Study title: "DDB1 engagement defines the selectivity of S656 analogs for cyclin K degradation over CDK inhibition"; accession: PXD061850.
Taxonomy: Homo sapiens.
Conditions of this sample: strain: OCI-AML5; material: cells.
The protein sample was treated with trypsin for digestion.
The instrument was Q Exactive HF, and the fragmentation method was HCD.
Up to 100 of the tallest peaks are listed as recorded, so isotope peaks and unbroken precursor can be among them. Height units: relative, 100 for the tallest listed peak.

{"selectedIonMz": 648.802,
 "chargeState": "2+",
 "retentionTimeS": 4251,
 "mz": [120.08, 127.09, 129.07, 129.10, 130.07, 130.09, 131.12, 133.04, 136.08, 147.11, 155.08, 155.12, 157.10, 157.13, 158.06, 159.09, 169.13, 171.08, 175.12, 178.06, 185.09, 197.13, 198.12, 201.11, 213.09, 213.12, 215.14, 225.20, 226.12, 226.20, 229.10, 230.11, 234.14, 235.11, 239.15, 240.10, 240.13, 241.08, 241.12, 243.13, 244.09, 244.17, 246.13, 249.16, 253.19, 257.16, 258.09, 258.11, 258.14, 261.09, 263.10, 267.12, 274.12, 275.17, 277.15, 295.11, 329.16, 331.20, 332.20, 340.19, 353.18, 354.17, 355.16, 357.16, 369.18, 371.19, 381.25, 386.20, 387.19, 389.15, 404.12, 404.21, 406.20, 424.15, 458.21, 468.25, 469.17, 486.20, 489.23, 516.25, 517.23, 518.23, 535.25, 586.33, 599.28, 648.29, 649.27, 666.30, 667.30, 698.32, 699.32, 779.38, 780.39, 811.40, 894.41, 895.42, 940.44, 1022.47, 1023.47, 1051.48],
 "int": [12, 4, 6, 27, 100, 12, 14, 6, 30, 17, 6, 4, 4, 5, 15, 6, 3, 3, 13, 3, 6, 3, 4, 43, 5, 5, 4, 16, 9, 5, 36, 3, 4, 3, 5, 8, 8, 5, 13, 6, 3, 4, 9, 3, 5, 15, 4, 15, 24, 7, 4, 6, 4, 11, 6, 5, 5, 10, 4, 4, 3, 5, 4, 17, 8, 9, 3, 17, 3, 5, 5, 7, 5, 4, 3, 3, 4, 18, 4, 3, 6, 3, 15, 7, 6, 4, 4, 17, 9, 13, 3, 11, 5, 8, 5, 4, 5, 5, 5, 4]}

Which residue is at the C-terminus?
Lysine (K)

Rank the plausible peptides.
{"[+26.0157]-MAQELYMEQK": "90%"}

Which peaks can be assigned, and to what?
- 147.11: y1
- 275.17: y2
- 404.21: y3
- 535.25: y4
- 698.32: y5
- 811.40: y6
- 940.44: y7
- 158.06: b1
- 229.10: b2
- 357.16: b3
- 486.20: b4
- 599.28: b5
- 129.10: y1-H2O
- 130.09: y1-NH3
- 257.16: y2-H2O
- 258.14: y2-NH3
- 386.20: y3-H2O
- 387.19: y3-NH3
- 1051.48: y8-NH3
- 469.17: b4-NH3
- 130.07: a1
- 201.11: a2
- 329.16: a3
- 458.21: a4
- 215.14: int(EL-CO)
- 230.11: int(QE-CO)
- 240.10: int(QE-H2O)
- 243.13: int(EL)
- 249.16: int(LY-CO)
- 258.11: int(QE)
- 261.09: int(ME)
- 267.12: int(YM-CO)
- 277.15: int(LY)
- 295.11: int(YM)
- 353.18: int(QEL-H2O)
- 371.19: int(QEL)
- 389.15: int(MEQ)
- 406.20: int(ELY)
- 424.15: int(YME)
- 136.08: Y immonium
- 699.32: y5+i

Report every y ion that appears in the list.
y1, y2, y3, y4, y5, y6 and y7.

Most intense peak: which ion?
The signal at m/z 130.07 corresponds to a1, namely the first residue (M), charge 1+, minus CO.

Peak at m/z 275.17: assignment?
What appears at m/z 275.17 is y2, namely the last 2 residues (QK), charge 1+.

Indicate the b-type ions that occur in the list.
b1, b2, b3, b4 and b5.